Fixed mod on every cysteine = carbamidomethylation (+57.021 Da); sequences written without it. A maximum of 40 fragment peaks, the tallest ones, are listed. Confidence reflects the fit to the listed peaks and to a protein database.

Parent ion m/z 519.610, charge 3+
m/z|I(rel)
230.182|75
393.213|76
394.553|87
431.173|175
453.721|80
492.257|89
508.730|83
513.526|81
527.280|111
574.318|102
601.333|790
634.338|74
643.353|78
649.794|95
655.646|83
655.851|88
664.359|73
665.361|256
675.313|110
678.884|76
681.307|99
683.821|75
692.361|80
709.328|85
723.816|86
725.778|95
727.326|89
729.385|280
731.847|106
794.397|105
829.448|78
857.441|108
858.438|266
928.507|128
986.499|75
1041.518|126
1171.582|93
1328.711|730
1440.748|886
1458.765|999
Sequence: VETLREEVPTDLR - 90%
Mods: none
Theoretical neutral mass: 1555.8206 Da
Intensity explained: 42%
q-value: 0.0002
Taxon: Mus musculus
Stretches of unproven order: T3-E6, T10-R13
Explained peaks: 527.28 [b9 2+], 601.33 [y5], 655.85 [y11-H2O 2+], 729.39 [y12 2+], 829.45 [y7], 857.44 [b7], 1328.71 [y11], 1440.75 [y12-NH3]

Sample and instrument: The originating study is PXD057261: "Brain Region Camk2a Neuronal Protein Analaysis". The sample analysed here came from Mus musculus. Protein digestion was performed with trypsin. Instrument used: timsTOF Pro.